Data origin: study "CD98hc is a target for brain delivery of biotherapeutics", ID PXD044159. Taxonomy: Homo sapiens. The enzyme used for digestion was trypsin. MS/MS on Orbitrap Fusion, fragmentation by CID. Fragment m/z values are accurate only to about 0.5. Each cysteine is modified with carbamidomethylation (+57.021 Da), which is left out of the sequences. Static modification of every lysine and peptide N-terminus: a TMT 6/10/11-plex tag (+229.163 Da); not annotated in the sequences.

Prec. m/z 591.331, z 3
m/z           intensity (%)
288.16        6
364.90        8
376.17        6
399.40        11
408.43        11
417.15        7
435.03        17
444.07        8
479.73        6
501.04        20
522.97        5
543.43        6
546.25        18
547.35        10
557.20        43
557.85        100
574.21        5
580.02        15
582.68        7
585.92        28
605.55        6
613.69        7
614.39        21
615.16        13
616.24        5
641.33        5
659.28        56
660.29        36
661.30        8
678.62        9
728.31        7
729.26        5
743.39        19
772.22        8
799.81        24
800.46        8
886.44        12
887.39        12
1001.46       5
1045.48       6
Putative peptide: EQQLSANIIEELR, 99%
Modified residues: only the fixed ones | Molecular formula: C73[13C]4H131N20[15N]O26 | Monoisotopic mass: 1770.9679 Da | Matched intensity: 39% | Source protein: Sushi repeat-containing protein SRPX2 (SRPX2, O60687) | Position in protein: 394-406 | Order not shown by the fragments: E1-L4, A6-N7
Ion assignments:
mz,ion
288.16,y2
417.15,y3
444.07,y7++ or b6++
479.73,y8++
501.04,b7++
522.97,y9++
546.25,y4
557.20,b8++
613.69,b9++
641.33,y5-H2O
659.28,y5
678.62,b10++
728.31,b4
799.81,b12++
886.44,y7 or b6